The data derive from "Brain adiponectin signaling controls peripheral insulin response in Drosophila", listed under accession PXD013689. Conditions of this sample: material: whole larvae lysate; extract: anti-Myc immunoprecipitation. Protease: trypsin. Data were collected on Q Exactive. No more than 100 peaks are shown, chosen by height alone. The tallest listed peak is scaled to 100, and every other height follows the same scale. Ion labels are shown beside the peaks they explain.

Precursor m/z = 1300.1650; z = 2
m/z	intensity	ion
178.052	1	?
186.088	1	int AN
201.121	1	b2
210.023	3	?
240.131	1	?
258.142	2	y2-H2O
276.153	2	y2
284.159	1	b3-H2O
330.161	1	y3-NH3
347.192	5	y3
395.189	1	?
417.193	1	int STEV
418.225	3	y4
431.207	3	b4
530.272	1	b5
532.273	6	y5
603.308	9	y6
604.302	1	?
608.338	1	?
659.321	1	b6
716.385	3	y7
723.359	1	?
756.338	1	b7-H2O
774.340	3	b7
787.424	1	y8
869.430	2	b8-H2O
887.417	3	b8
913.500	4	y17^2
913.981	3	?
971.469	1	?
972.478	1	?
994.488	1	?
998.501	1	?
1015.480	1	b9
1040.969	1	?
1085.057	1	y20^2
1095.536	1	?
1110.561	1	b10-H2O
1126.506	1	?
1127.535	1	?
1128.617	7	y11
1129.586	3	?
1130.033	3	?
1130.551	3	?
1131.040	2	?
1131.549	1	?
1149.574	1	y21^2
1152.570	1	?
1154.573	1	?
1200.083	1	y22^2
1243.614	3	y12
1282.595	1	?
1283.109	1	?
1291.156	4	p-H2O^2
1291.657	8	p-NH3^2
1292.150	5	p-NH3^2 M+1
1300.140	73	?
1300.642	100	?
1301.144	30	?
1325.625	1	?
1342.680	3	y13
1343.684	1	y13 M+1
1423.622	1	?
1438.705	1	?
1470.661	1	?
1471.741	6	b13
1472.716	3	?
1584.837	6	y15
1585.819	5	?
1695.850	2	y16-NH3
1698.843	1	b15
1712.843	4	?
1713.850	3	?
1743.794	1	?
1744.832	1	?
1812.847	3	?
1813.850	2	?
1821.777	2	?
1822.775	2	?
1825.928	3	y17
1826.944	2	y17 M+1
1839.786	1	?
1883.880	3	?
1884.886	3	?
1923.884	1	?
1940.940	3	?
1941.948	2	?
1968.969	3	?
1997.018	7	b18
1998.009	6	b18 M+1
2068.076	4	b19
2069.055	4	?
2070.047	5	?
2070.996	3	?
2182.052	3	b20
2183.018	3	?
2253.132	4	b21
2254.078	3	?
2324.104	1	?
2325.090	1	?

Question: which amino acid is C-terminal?
K (lysine).

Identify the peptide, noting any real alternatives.
1. LSTEVEDLQLEVDRANAIANAAEK (very high)